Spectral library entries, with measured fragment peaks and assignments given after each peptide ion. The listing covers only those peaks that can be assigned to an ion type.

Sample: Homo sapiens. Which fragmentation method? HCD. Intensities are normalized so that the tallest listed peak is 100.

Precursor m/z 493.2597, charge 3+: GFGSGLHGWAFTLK
110.0719 16% [imm H]
120.0814 100% [imm F]
129.1028 19% [y1-18]
130.0867 8% [y1-17]
147.1132 19% [y1]
159.0923 4% [imm W]
177.1027 92% [a2]
205.0978 13% [b2]
260.1972 7% [y2]
274.1200 3% [internal-FGS-18]
292.1299 3% [internal-FGS]
361.2442 4% [y3]
480.2602 15% [y8^2]
487.2542 3% [precursor-18^3]
608.8291 4% [y11^2]
628.3383 14% [y12-18^2]
637.3400 32% [y12^2]
765.4300 2% [y6]
822.4542 13% [y7]
959.5101 6% [y8]
Match confidence: confident, 99%

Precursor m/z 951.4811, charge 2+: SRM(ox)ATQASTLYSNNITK
130.0871 4% [y1-17]
136.0767 4% [imm Y]
147.1136 9% [y1]
191.0859 28% [internal-M(ox)A-28]
219.0805 100% [internal-M(ox)A]
230.1140 15% [internal-TQ]
248.1614 27% [y2]
302.1169 17% [internal-M(ox)AT-18]
320.1280 33% [internal-M(ox)AT]
361.2430 6% [y3]
448.1881 16% [internal-M(ox)ATQ]
475.2894 7% [y4]
676.3641 48% [y6]
712.3629 9% [y13-17^2]
820.9000 18% [y15-18^2]
821.3979 33% [y15-17^2]
829.9040 9% [y15^2]
839.4243 73% [y7]
1053.5646 34% [y9]
1140.5902 94% [y10]
1211.6299 70% [y11]
1322.6448 15% [y12-17]
1339.6829 31% [y12]
1440.7141 15% [y13]
1511.7574 5% [y14]
Match confidence: probable, 90%

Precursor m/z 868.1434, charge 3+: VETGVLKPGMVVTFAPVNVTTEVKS
185.1646 8% [internal-VL-28]
197.1280 22% [internal-PV]
201.1231 55% [a2]
213.1601 10% [internal-VL]
221.1283 13% [internal-TF-28]
229.1174 56% [b2]
234.1441 11% [y2]
242.1844 8% [internal-LK]
249.1226 14% [internal-TF]
258.1441 26% [internal-TGV]
311.1708 39% [internal-PVN]
369.1776 12% [b4-18]
385.1891 28% [internal-PGMV]
387.1876 13% [b4]
410.2368 12% [internal-PVNV]
484.2578 27% [internal-PGMVV]
486.2543 12% [b5]
563.3006 9% [y5]
599.3387 22% [b6]
877.4554 26% [y8]
976.5182 9% [y9]
1012.5547 12% [b10]
1073.5823 100% [y10]
1111.6140 23% [b11]
1144.6145 45% [y11]
1291.6769 9% [y12]
1293.7164 24% [b13-18]
Match confidence: confident, 99%